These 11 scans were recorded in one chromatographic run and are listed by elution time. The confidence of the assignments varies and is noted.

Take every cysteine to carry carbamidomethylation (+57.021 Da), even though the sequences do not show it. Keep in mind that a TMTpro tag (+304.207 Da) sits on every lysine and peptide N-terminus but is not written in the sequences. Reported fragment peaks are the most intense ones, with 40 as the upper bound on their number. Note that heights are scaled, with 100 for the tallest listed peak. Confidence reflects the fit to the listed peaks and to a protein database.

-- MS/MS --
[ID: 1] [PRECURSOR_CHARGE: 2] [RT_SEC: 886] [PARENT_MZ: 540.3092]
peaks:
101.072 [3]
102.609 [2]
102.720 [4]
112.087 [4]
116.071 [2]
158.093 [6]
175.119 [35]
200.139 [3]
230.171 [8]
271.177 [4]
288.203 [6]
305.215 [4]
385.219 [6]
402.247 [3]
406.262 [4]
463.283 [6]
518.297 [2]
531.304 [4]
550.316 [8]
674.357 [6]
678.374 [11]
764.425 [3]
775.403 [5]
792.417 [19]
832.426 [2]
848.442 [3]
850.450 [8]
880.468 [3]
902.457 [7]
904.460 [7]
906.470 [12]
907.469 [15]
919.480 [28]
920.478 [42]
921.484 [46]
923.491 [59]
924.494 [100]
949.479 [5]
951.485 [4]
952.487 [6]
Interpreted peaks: 175.119 is y1, 288.203 is y2, 402.247 is y3, 674.357 is y6, 406.262 is b1, 463.283 is b2, 550.316 is b3, 678.374 is b4, 792.417 is b5, 158.093 is y1-17, 271.177 is y2-17, 385.219 is y3-17, 764.425 is a5, 531.304 is prec-18(2+), 101.072 is Q immonium, 112.087 is R-17 immonium, 305.215 is whole tag
What it could be:
  TGSQNIR [99%]
PTMs: only the fixed ones; Matched intensity: 26%; Cleavages seen: 6 of 6; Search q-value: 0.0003; Stretches of unproven order: none

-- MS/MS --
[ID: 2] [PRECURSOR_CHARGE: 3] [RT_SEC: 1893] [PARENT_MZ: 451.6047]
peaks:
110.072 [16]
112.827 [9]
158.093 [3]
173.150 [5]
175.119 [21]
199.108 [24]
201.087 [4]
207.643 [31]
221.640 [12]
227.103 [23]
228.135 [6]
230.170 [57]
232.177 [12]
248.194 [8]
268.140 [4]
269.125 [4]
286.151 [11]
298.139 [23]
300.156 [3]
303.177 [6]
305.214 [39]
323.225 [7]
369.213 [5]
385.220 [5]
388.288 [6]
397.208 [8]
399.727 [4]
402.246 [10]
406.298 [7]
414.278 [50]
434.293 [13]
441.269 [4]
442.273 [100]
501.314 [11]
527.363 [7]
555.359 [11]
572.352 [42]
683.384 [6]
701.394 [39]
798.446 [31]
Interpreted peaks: 175.119 is y1, 303.177 is y2, 402.246 is y3, 501.314 is y4, 572.352 is y5, 701.394 is y6, 798.446 is y7, 399.727 is y7(2+), 442.273 is b1, 221.640 is b1(2+), 555.359 is b2, 158.093 is y1-17, 286.151 is y2-17, 385.220 is y3-17, 683.384 is y6-18, 414.278 is a1, 527.363 is a2, 199.108 is internal PE-28, 201.087 is internal EA, 227.103 is internal PE, 228.135 is internal VQ, 298.139 is internal PEA, 300.156 is internal EAV, 397.208 is internal PEAV, 110.072 is H immonium, 305.214 is whole tag
What it could be:
  HIPEAVVQR [99%]
PTMs: only the fixed ones; Matched intensity: 75%; Cleavages seen: 8 of 8; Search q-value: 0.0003; Stretches of unproven order: none

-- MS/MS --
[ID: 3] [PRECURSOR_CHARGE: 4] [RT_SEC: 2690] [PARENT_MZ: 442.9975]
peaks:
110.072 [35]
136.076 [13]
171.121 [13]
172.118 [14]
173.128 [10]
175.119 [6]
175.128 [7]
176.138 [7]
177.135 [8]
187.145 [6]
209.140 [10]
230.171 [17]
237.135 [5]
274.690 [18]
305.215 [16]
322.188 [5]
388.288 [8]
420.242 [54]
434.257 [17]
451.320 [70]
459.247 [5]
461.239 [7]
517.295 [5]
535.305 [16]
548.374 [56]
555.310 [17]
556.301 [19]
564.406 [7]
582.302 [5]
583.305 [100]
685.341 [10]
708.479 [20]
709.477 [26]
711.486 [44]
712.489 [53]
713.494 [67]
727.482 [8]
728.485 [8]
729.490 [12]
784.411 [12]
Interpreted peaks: 175.119 is y1, 322.188 is y2, 459.247 is y3, 556.301 is y4, 685.341 is y5, 784.411 is y6, 461.239 is y7(2+), 434.257 is b1, 535.305 is b2, 517.295 is b2-18, 110.072 is H immonium, 305.215 is whole tag
What it could be:
  ETVTIHVEPHFR [99%]
PTMs: only the fixed ones; Matched intensity: 18%; Cleavages seen: 9 of 11; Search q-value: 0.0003; Stretches of unproven order: V3-I5

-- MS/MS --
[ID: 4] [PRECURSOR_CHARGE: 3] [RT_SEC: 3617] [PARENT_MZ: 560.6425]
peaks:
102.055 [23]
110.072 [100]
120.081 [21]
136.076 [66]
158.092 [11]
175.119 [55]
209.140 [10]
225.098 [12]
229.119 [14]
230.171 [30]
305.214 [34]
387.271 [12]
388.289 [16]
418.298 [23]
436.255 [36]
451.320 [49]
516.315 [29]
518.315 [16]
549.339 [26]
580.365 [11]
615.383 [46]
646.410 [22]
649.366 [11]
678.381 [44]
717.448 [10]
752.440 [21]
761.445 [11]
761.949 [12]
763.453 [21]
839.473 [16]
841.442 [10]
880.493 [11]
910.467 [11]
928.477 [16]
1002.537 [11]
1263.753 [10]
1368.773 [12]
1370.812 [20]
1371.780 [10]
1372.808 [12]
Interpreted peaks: 175.119 is y1, 387.271 is y3, 516.315 is y4, 615.383 is y5, 752.440 is y6, 839.473 is y7, 1002.537 is y8, 436.255 is b1, 549.339 is b2, 678.381 is b3, 841.442 is b4, 928.477 is b5, 158.092 is y1-17, 910.467 is b5-18, 225.098 is internal SH, 229.119 is internal VE, 102.055 is E immonium, 110.072 is H immonium, 136.076 is Y immonium, 305.214 is whole tag
What it could be:
  MLEYSHVEVLR [99%]
PTMs: only the fixed ones; Matched intensity: 64%; Cleavages seen: 9 of 10; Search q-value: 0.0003; Stretches of unproven order: V9-L10

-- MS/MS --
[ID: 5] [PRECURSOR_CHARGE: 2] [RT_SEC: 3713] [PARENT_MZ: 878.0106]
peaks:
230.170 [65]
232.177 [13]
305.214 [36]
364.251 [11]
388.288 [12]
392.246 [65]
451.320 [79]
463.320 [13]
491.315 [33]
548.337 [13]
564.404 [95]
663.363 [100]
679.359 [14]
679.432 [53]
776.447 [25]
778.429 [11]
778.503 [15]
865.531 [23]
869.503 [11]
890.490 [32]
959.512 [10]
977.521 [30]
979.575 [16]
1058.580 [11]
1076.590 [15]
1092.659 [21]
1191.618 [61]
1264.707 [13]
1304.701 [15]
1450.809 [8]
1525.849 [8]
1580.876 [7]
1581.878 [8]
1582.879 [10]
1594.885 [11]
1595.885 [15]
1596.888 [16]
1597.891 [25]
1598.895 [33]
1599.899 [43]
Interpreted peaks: 451.320 is y1, 564.404 is y2, 679.432 is y3, 778.503 is y4, 865.531 is y5, 979.575 is y6, 1092.659 is y7, 1264.707 is y9, 392.246 is b1, 491.315 is b2, 548.337 is b3, 663.363 is b4, 776.447 is b5, 890.490 is b6, 977.521 is b7, 1076.590 is b8, 1191.618 is b9, 1304.701 is b10, 959.512 is b7-18, 1058.580 is b8-18, 364.251 is a1, 463.320 is a2, 869.503 is prec-17(2+), 305.214 is whole tag
What it could be:
  SVGDLNSVDLK [99%]
PTMs: only the fixed ones; Matched intensity: 73%; Cleavages seen: 10 of 10; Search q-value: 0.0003; Stretches of unproven order: none

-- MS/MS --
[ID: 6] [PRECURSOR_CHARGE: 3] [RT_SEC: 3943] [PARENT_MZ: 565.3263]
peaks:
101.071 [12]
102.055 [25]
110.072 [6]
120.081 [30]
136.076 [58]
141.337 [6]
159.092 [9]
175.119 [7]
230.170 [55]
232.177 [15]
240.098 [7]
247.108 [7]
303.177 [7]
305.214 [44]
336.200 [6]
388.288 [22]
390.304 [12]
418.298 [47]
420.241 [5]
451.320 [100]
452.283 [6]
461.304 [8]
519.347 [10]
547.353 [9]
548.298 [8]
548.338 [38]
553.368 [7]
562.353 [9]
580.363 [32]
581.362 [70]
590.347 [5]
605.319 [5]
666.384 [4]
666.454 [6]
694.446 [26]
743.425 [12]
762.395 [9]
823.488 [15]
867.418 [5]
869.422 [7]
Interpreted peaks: 451.320 is y1, 580.363 is y2, 743.425 is y3, 418.298 is b1, 581.362 is b2, 694.446 is b3, 823.488 is b4, 562.353 is y2-18, 390.304 is a1, 553.368 is a2, 666.454 is a3, 101.071 is Q immonium, 102.055 is E immonium, 136.076 is Y immonium, 305.214 is whole tag
What it could be:
  LYIEQYEK [99%]
PTMs: only the fixed ones; Matched intensity: 61%; Cleavages seen: 7 of 7; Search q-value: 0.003; Stretches of unproven order: none

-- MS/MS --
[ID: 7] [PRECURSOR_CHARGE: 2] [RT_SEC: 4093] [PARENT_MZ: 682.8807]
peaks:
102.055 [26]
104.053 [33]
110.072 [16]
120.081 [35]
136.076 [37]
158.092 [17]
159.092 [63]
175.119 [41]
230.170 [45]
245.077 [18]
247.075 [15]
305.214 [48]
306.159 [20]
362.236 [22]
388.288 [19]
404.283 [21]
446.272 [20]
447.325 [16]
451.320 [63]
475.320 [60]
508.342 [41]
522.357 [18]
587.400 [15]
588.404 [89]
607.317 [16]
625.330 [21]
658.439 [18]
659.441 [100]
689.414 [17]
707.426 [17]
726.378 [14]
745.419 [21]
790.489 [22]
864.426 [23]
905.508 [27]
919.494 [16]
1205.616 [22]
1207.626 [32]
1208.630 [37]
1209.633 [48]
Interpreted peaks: 175.119 is y1, 446.272 is y4, 745.419 is y7, 919.494 is b5, 158.092 is y1-17, 102.055 is E immonium, 159.092 is W immonium, 305.214 is whole tag
What it could be:
  WEIGEIASR [90%]
PTMs: only the fixed ones; Matched intensity: 20%; Cleavages seen: 3 of 8; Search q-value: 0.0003; Stretches of unproven order: W1-E2, I3-E5, I6-S8

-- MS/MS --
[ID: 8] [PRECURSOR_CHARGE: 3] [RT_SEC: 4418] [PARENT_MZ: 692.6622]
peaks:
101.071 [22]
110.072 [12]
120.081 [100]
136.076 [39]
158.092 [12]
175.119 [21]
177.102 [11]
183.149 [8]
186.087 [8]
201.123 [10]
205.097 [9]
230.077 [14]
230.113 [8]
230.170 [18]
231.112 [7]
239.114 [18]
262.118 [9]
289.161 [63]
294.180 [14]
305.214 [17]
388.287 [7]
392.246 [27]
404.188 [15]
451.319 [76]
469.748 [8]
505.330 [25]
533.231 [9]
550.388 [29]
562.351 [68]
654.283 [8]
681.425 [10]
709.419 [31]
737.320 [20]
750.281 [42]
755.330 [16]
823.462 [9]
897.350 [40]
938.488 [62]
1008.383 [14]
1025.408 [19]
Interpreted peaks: 175.119 is y1, 289.161 is y3, 404.188 is y4, 533.231 is y5, 750.281 is y7, 897.350 is y8, 1025.408 is y9, 392.246 is b1, 505.330 is b2, 562.351 is b3, 709.419 is b4, 823.462 is b5, 938.488 is b6, 158.092 is y1-17, 1008.383 is y9-17, 681.425 is a4, 177.102 is internal GF-28, 205.097 is internal GF, 230.077 is internal ND, 262.118 is internal FN, 101.071 is Q immonium, 120.081 is F immonium, 305.214 is whole tag
What it could be:
  SLGFNDIQFGCEDGGR [99%]
PTMs: only the fixed ones; Matched intensity: 68%; Cleavages seen: 13 of 15; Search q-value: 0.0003; Stretches of unproven order: G10-C11

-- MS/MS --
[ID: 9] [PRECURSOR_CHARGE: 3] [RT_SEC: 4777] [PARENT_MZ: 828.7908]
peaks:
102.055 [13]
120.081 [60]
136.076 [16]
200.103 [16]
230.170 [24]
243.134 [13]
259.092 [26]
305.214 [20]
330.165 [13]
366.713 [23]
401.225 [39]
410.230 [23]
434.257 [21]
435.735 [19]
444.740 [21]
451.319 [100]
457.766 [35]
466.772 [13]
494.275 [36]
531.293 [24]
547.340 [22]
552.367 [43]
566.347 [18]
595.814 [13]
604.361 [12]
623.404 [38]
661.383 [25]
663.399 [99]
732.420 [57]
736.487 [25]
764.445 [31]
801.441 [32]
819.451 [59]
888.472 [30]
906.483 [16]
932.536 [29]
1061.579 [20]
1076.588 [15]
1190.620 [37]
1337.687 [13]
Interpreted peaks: 451.319 is y1, 552.367 is y2, 623.404 is y3, 736.487 is y4, 661.383 is b4, 732.420 is b5, 819.451 is b6, 906.483 is b7, 1076.588 is b9, 801.441 is b6-18, 888.472 is b7-18, 330.165 is internal SEL, 102.055 is E immonium, 305.214 is whole tag
What it could be:
  AVADASSVASELDEVLATK [99%]
PTMs: only the fixed ones; Matched intensity: 41%; Cleavages seen: 9 of 18; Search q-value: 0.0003; Stretches of unproven order: A1-D4, V8-A9, S10-V15

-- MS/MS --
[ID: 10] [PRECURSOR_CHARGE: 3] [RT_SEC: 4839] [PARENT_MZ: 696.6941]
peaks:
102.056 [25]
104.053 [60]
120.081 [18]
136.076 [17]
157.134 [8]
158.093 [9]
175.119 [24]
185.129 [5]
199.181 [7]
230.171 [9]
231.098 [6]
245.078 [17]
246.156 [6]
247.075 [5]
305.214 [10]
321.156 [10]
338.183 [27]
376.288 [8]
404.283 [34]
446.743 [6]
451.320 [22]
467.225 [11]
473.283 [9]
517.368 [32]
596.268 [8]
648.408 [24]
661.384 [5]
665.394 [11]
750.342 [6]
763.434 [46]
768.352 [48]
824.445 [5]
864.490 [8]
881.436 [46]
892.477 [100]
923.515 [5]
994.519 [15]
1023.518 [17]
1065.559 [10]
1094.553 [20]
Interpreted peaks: 175.119 is y1, 338.183 is y2, 467.225 is y3, 596.268 is y4, 768.352 is y6, 881.436 is y7, 994.519 is y8, 1065.559 is y9, 404.283 is b1, 517.368 is b2, 648.408 is b3, 763.434 is b4, 892.477 is b5, 1023.518 is b6, 1094.553 is b7, 158.093 is y1-17, 321.156 is y2-17, 750.342 is y6-18, 376.288 is a1, 157.134 is internal AI-28, 185.129 is internal AI, 231.098 is internal TE, 245.078 is internal DE, 247.075 is internal MD, 102.056 is E immonium, 104.053 is M immonium, 136.076 is Y immonium, 305.214 is whole tag
What it could be:
  VLMDEMAIIATEEYR [99%]
PTMs: only the fixed ones; Matched intensity: 85%; Cleavages seen: 13 of 14; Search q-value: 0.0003; Stretches of unproven order: A10-T11

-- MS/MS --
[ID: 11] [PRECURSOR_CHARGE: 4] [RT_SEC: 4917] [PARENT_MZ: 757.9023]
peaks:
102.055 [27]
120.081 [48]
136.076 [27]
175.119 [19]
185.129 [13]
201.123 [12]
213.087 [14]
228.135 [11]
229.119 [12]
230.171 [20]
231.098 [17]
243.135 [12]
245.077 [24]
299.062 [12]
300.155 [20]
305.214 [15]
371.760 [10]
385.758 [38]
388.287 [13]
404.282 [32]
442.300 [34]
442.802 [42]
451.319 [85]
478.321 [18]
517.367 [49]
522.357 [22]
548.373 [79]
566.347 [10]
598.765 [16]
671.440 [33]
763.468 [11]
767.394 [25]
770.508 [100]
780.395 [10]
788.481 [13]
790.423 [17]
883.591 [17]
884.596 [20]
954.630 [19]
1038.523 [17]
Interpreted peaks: 451.319 is y1, 548.373 is y2, 763.468 is y4, 767.394 is b4, 102.055 is E immonium, 305.214 is whole tag
What it could be:
  MTTECGTEVQIVGDDLLVTNPK [60%]

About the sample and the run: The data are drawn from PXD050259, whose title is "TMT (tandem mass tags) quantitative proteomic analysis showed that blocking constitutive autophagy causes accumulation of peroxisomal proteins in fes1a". The sample is from Arabidopsis thaliana. The protease here was trypsin. Mass spectrometer: Q Exactive HF. Fragmentation method: HCD.